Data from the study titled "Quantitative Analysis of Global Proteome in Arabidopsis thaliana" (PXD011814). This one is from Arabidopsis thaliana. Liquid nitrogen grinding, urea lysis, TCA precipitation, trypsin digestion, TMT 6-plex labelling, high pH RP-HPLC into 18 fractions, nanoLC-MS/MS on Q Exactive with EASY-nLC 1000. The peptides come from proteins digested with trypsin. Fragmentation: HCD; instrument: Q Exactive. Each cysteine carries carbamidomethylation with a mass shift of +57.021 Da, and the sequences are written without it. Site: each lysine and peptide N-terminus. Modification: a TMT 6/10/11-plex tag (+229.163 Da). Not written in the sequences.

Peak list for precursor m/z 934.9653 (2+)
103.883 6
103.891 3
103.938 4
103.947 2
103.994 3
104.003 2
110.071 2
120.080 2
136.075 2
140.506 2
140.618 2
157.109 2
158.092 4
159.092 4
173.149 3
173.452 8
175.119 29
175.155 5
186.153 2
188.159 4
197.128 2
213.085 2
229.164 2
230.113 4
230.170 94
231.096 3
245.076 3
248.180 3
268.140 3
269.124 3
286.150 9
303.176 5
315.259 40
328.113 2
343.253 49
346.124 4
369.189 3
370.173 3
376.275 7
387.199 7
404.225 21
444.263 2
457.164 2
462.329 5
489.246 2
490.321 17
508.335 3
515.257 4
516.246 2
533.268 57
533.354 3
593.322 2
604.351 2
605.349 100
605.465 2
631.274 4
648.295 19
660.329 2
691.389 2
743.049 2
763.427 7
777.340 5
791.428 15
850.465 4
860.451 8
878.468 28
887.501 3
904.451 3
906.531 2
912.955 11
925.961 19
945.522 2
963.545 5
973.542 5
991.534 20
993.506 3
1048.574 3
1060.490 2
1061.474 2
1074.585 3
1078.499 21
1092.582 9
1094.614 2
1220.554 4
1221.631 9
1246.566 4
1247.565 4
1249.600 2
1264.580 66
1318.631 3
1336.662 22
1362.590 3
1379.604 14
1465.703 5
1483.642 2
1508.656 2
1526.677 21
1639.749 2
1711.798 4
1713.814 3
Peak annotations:
m/z 175.119: y1+ +R
m/z 303.176: y2+ +Q
m/z 404.225: y3+ +T
m/z 533.268: y4+ +E
m/z 648.295: y5+ +D
m/z 777.340: y6+ +E
m/z 1078.499: y9+ +SLT
m/z 1264.580: y10+ +W
m/z 1379.604: y11+ +D
m/z 1526.677: y12+ +F
m/z 343.253: b1+ +I
m/z 490.321: b2+ +F
m/z 605.349: b3+ +D
m/z 791.428: b4+ +W
m/z 878.468: b5+ +S
m/z 991.534: b6+ +L
m/z 1092.582: b7+ +T
m/z 1221.631: b8+ +E
m/z 1336.662: b9+ +D
m/z 1465.703: b10+ +E
m/z 157.109: y1-H2O+
m/z 158.092: y1-NH3+
m/z 286.150: y2-NH3+
m/z 387.199: y3-NH3+
m/z 515.257: y4-H2O+
m/z 1060.490: y9-H2O+
m/z 1061.474: y9-NH3+
m/z 1246.566: y10-H2O+
m/z 1362.590: y11-NH3+
m/z 1508.656: y12-H2O+
m/z 860.451: b5-H2O+
m/z 1074.585: b7-H2O+
m/z 315.259: a1+
m/z 462.329: a2+
m/z 763.427: a4+
m/z 850.465: a5+
m/z 963.545: a6+
m/z 925.961: prec-H2O++
m/z 213.085: TE-H2O internal
m/z 230.113: TQ internal
m/z 231.096: TE internal
m/z 245.076: ED internal
m/z 328.113: TED-H2O internal
m/z 346.124: TED internal
m/z 120.080: imm(F)
m/z 159.092: imm(W)
m/z 230.170: cleaved tag
m/z 1247.565: y10-H2O+ 13C
Proposed peptides:
* IFDWSLTEDETQR (very strong)
Elemental formula: C80[13C]4H126N19[15N]O28; Theoretical neutral mass: 1867.9155 Da; Intensity explained: 83%; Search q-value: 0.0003; Neutral mass: 1867.916 Da